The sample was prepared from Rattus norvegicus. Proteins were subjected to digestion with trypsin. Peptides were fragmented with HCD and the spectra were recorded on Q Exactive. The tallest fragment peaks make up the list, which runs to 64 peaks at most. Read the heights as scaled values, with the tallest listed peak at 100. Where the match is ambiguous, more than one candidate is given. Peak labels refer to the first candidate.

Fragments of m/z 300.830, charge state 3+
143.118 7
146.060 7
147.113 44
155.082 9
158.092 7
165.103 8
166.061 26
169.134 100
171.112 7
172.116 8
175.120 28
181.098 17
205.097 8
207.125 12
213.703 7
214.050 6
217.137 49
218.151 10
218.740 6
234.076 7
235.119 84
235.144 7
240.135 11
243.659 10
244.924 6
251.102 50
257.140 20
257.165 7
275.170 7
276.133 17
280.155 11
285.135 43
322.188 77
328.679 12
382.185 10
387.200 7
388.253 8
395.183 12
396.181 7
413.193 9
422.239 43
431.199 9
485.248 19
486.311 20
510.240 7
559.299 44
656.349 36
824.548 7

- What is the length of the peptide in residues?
  7 amino acid residues.

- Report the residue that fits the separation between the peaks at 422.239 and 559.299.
  Difference 137.060, in line with histidine (H) (residue mass 137.059).

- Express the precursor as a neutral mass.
  First m/z − 1.00728, then × 3: 899.468 Da.

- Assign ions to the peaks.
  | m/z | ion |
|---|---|
| 147.113 | y1 +K |
| 275.170 | y2 +Q |
| 422.239 | y3 +F |
| 559.299 | y4 +H |
| 280.155 | y4++ |
| 656.349 | y5 +P |
| 328.679 | y5++ |
| 217.137 | a2 |
| 382.185 | int PHF |
| 413.193 | int HFQ |

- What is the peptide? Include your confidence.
  IMPHFQK
P(correct): 0.99

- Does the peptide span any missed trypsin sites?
  Missed cleavages: none.

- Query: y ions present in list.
  y1, y2, y3, y4 and y5.

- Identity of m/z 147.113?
  The signal at m/z 147.113 corresponds to y1, namely the last residue (K), charge 1+.

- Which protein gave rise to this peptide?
  Protein disulfide-isomerase A5 (Pdia5, Q5I0H9), residues 186 to 192.